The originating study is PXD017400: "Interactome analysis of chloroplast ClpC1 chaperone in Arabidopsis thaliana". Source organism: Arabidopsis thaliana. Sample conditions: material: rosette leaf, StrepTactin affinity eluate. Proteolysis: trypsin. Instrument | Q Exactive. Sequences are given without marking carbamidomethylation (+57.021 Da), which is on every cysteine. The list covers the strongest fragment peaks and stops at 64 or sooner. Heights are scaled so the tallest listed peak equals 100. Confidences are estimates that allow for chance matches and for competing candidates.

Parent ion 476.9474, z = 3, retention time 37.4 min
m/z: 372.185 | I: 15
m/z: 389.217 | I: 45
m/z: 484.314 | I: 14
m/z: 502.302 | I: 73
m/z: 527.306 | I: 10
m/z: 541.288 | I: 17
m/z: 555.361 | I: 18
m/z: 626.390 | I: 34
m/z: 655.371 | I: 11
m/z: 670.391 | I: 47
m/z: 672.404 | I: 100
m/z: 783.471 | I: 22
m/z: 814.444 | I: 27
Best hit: IKLGDVMGILNQK (confidence 90%)
Chemical formula: C63H113N17O18S | Backbone bonds with an ion: 5 of 12 | Residues the ladder does not order: I1-V6, N11-K13
Assigned peaks: {"y3-NH3": 372.19, "y3": 389.22, "y4": 502.30, "b6": 626.39, "y6-NH3": 655.37, "y6": 672.40, "b8": 814.44}